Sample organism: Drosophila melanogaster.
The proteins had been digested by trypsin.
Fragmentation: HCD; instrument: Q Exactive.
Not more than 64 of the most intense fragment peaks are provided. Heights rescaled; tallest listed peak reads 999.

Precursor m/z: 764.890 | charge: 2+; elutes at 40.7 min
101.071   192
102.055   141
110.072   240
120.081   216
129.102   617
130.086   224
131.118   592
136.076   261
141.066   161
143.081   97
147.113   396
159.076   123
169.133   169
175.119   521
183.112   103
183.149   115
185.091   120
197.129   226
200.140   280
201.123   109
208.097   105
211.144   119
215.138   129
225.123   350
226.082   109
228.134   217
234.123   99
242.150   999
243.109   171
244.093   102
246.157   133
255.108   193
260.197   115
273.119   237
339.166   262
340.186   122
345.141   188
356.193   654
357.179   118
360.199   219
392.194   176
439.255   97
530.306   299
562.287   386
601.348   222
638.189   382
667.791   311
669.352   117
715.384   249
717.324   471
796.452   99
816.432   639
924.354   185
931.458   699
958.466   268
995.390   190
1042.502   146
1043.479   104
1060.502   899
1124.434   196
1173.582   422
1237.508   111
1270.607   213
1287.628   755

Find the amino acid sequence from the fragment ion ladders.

The uncharged mass of the precursor at m/z 764.890 (2+) is 1527.765 Da.

Start at 19.018 (water plus a proton) and follow the y series from the C-terminus:
y1 175.119: +156.101 = R
y2 246.157: +71.038 = A
y3 360.199: +114.042 = N
y5 530.306: +170.107 = possibly A + V, or G + L/I
y6 601.348: +71.042 = A
y7 715.384: +114.036 = N
y8 816.432: +101.048 = T
y9 931.458: +115.026 = D
y10 1060.502: +129.044 = E
y11 1173.582: +113.080 = L/I
y12 1287.628: +114.046 = N
End of the y ladder to MH+: 241.14 = possibly L/I + Q

b series | from N-terminus | start H+ (1.007):
b2 242.150: +241.143 = possibly L/I + Q
b3 356.193: +114.043 = N

So far the sequence reads {241.143}NLEDTNA{170.107}NAR, with masses in place of the unread parts. L is written for L/I.

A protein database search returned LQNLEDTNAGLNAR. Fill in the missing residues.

The gap of 241.143 is LQ, calculated 241.143.
The gap of 170.107 is GL, calculated 170.106.
Peptide mass: 1527.764 Da (calculated).

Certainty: 99%
Identified fragments: 242.150 = b2; 1060.502 = y10; 1287.628 = y12; 931.458 = y9; 356.193 = b3; 816.432 = y8; 175.119 = y1; 1173.582 = y11; 225.123 = b2-NH3; 530.306 = y5; 200.140 = int(NL-CO); 339.166 = b3-NH3; 715.384 = y7; 601.348 = y6; 360.199 = y3; 228.134 = int(NL); 1270.607 = y12-NH3; 101.071 = immonium Q; 243.109 = int(QN); 102.055 = immonium E; 246.157 = y2; 357.179 = int(NLE); 1043.479 = y10-NH3